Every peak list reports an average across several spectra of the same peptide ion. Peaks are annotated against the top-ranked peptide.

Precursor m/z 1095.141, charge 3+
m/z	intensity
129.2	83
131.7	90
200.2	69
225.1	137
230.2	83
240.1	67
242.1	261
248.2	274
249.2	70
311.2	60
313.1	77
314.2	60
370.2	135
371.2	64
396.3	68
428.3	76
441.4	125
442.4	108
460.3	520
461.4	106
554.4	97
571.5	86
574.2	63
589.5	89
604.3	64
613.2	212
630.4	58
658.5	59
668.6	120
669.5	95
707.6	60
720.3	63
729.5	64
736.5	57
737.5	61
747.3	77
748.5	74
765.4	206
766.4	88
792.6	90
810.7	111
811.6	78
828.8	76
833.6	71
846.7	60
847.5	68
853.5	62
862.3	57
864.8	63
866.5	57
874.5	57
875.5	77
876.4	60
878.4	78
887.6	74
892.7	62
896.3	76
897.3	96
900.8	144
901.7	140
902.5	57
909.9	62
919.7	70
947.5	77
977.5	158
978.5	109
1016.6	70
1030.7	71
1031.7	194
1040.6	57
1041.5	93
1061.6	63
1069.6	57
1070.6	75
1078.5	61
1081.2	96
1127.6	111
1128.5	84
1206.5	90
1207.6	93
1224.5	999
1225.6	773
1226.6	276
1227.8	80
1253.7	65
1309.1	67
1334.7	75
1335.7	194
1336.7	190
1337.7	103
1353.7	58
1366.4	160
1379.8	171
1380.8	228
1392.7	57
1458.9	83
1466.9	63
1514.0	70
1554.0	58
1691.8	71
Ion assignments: 248.2: y2 +TK; 460.3: y4 +PD; 736.5: y6 +FE; 896.3: y7 +C(cam); 1040.6: y9 +GS; 1127.6: y10 +S; 1224.5: y11 +P; 242.1: b2 +LQ; 370.2: b3 +Q; 441.4: b4 +A; 554.4: b5 +L; 874.5: b16^2+; 909.9: b17^2+ +A; 1030.7: b19^2+ +IQ; 129.2: y1-H2O; 230.2: y2-H2O; 878.4: y7-H2O; 1206.5: y11-H2O; 1207.6: y11-NH3; 1335.7: y12-NH3; 225.1: b2-NH3; 875.5: a8; 461.4: y4 iso1; 1128.5: y10 iso1; 1225.6: y11 iso1; 1336.7: y12-NH3 iso1
Best match: LQQALDYAC(cam)GHGADC(cam)SAIQPSGSC(cam)FEPDTK [very high]
Share of listed intensity explained: 43%
Backbone bonds with an ion: 13 of 29

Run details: The sample was prepared from Zea mays. Precursor fragmentation: HCD. Fragment tolerance: 0.5 m/z.